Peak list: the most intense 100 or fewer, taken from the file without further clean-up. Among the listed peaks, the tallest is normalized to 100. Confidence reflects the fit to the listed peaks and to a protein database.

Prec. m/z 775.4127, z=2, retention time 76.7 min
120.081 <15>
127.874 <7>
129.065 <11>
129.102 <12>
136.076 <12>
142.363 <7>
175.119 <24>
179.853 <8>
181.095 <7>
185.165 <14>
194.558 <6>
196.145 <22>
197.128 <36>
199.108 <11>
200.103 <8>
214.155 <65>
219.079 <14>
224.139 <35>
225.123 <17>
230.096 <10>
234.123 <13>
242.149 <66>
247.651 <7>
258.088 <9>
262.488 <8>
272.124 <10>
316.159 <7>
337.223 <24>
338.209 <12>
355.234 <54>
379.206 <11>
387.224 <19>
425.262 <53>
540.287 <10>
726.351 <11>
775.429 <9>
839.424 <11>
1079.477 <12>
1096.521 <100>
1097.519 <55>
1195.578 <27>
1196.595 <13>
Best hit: QLIVPC(cam)LGEDHIR (99%)
Precursor mass error: +1.7 ppm; Organism: Proteus mirabilis; Precursor neutral mass: 1548.811 Da; Order not shown by the fragments: Q1-L2, P5-C6, G8-E9, H11-I12
Labelled peaks:
y1+: 175.119
internal-VP: 197.128
a2+: 214.155
b2-H2O+: 224.139
b2-NH3+: 225.123
internal-PC(cam)-CO: 230.096
b2+: 242.149
internal-PC(cam): 258.088
b3-H2O+: 337.223
b3-NH3+: 338.209
b3+: 355.234
y3+: 425.262
y4+: 540.287
y6+: 726.351
y7+: 839.424
y9-NH3+: 1079.477
y9+: 1096.521
y9+ iso1: 1097.519
y10+: 1195.578

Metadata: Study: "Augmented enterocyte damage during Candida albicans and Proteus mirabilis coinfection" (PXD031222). Species listed for the study: Candida albicans and Proteus mirabilis HI4320. Sample details: strain: HI4320; medium: KBM cell culture medium; treatment: none (unconditioned medium); time: 5 h. Proteins were digested with trypsin. Spectrometer: Q Exactive HF.